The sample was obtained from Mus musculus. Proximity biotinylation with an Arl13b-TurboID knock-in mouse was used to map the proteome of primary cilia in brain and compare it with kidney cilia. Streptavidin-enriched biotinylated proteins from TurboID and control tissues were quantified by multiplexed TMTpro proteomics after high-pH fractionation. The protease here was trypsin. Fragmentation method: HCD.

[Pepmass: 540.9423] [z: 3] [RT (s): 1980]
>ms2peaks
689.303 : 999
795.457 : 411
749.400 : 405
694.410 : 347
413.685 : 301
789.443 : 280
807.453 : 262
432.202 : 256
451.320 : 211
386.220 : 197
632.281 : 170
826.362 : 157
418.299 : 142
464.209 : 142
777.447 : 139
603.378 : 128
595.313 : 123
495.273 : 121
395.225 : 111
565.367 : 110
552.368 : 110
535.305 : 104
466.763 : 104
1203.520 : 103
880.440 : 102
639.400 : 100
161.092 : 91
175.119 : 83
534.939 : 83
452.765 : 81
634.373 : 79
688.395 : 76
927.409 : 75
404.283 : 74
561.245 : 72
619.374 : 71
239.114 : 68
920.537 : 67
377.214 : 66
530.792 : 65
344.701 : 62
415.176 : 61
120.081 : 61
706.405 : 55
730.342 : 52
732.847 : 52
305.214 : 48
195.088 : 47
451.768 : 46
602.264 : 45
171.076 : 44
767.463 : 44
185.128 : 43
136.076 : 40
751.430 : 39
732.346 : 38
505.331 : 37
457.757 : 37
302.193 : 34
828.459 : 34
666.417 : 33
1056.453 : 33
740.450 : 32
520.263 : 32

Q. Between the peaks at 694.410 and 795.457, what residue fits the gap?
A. Gap 101.047: threonine (T), residue mass 101.048.

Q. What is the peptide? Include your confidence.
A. [TMTpro]-IFETHGAEPC[Carbamidomethyl]R [0.99]

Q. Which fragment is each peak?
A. {"120.08": "imm. F", "175.12": "y1", "195.09": "int. HG", "239.11": "int. TH", "305.21": "whole tag", "413.69": "y7 2+", "415.18": "y3-NH3", "418.30": "b1", "432.20": "y3", "457.76": "b5-H2O 2+", "464.21": "y8 2+", "466.76": "b5 2+", "495.27": "b6 2+", "530.79": "b7 2+", "534.94": "prec-H2O 3+", "561.25": "y4", "565.37": "b2", "595.31": "b8 2+", "602.26": "y10 2+", "632.28": "y5", "666.42": "a3", "689.30": "y6", "694.41": "b3", "767.46": "a4", "777.45": "b4-H2O", "795.46": "b4", "826.36": "y7", "927.41": "y8", "1056.45": "y9", "1203.52": "y10"}

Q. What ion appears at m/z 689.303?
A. The identity of the m/z 689.303 peak is y6: the last 6 residues (GAEPCR), charge 1+.